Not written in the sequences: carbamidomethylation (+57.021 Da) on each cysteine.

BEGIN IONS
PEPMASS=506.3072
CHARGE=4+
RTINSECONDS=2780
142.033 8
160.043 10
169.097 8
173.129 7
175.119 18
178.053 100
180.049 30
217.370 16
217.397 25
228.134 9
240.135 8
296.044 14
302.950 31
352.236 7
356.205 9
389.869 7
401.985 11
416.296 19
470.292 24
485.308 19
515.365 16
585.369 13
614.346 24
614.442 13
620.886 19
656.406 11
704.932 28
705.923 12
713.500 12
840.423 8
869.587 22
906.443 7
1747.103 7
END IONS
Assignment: KTVGVEPAADGKGVVVVIKR
Estimated confidence: secure
PTMs: none
Theoretical neutral mass: 2021.1997 Da
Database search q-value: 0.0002
Protein match: Large ribosomal subunit protein eL28 (RPL28, P46779)
Measured neutral mass: 2021.200 Da
Residues whose order the peaks leave open: K1-V5, G11-K12, G13-V14, I18-K19
Ion assignments: [(169.097, "internal-PA"), (175.119, "y1+"), (240.135, "internal-PAA"), (352.236, "y10+++"), (356.205, "b7++"), (416.296, "y3+"), (470.292, "y14+++"), (485.308, "b5+"), (515.365, "y4+"), (585.369, "y11++"), (614.346, "b6+"), (614.442, "y5+"), (620.886, "y12++"), (656.406, "y13++"), (704.932, "y14++"), (713.500, "y6+"), (869.587, "y8+")]

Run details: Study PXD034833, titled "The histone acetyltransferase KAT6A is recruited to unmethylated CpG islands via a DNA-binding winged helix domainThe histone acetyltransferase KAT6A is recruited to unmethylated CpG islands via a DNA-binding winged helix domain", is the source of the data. Origin (species): Homo sapiens. Experimental condition: strain: HEK293; material: cells; extract: FLAG immunoprecipitation. Digestion protease: trypsin. Mass spectrometer: Q Exactive HF. Fragmentation method: HCD.